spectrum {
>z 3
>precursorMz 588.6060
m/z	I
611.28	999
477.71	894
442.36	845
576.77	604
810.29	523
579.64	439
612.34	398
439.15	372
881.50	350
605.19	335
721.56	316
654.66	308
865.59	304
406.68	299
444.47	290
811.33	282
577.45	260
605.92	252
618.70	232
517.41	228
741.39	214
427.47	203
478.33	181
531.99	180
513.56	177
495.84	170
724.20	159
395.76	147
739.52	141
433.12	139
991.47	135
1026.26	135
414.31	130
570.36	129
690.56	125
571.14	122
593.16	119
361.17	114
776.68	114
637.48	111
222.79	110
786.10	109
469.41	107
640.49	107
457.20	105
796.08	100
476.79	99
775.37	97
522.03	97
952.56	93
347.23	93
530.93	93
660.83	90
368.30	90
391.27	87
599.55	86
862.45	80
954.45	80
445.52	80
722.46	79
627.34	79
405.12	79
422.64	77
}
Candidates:
1) EQQAAAAAAAAAQS[+79.9663]PTAR: confident, 99%
PTMs: phosphorylation on S14
Monoisotopic mass: 1762.7999 Da
Precursor error: -2.1 ppm
Intensity explained: 53%
Backbone bonds with an ion: 10 of 17
Peak annotations:
| m/z | ion |
|---|---|
| 222.79 | y4 2+ |
| 347.23 | y3 |
| 406.68 | b9 2+ |
| 439.15 | b4-H2O |
| 442.36 | b10 2+ |
| 444.47 | y4 |
| 445.52 | y4 M+1 |
| 457.20 | b4 |
| 476.79 | y9 2+ |
| 477.71 | b11 2+ |
| 513.56 | b12 2+ |
| 577.45 | b13 2+ |
| 611.28 | y5 |
| 612.34 | y5 M+1 |
| 618.70 | y13 2+ |
| 654.66 | y14 2+ |
| 739.52 | y6 |
| 741.39 | b8 |
| 810.29 | y7 |
| 811.33 | y7 M+1 |
| 881.50 | y8 |
| 952.56 | y9 |
| 954.45 | b11 |

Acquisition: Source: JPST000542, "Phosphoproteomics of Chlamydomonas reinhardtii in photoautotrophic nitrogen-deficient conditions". The sample: organism: Chlamydomonas reinhardtii; material: cells; genotype: tar1-1 mutant; medium: photoautotrophic, nitrogen-deficient, air with 5% CO2. Proteins were proteolysed with trypsin. Measurements were performed with LTQ Orbitrap as the instrument. Expect fragment mass errors of up to 0.5 m/z.